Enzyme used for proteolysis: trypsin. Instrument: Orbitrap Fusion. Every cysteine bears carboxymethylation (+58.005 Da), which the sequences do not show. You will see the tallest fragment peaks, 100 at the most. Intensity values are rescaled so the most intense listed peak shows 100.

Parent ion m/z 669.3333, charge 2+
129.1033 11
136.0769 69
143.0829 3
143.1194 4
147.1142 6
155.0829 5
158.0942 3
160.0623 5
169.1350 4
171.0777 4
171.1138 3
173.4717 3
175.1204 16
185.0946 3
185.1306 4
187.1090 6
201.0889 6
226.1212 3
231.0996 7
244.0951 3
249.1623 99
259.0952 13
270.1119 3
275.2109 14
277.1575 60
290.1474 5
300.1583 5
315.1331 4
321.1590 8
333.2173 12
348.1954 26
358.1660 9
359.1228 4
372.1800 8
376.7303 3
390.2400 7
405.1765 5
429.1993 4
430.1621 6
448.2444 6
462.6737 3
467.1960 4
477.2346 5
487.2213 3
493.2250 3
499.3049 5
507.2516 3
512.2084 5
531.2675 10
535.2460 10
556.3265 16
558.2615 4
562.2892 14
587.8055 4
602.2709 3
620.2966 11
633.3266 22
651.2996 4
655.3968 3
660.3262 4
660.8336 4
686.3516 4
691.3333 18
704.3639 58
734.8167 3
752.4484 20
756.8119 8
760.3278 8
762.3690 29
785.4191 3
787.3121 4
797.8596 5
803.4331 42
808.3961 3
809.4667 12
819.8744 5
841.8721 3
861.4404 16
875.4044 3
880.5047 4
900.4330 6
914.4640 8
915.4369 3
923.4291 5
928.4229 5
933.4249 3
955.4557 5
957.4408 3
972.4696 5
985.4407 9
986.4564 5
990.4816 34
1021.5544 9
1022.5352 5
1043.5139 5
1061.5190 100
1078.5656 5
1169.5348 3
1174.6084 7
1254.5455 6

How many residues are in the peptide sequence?
Residues: 12.

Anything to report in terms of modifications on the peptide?
Yes, it is modified: formylation on T7.

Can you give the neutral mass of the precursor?
It comes to 1336.652 Da, via (m/z − 1.00728) × 2.

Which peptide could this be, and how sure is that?
YLAEVAT(+27.99)GDDKK, fairly high

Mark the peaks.
129.1033 = y1-H2O; 136.0769 = Imm-Y; 143.1194 = int VA-CO; 147.1142 = y1; 171.1138 = int VA; 185.1306 = int LA; 201.0889 = int AE; 249.1623 = a2; 275.2109 = y2; 277.1575 = b2; 300.1583 = int AEV; 348.1954 = b3; 390.2400 = y3; 429.1993 = int EVAT(+27.99); 477.2346 = b4; 531.2675 = y10 2+; 562.2892 = y5; 587.8055 = y11 2+; 691.3333 = y6; 762.3690 = y7; 861.4404 = y8; 972.4696 = y9-H2O; 990.4816 = y9; 1043.5139 = y10-H2O; 1061.5190 = y10; 1174.6084 = y11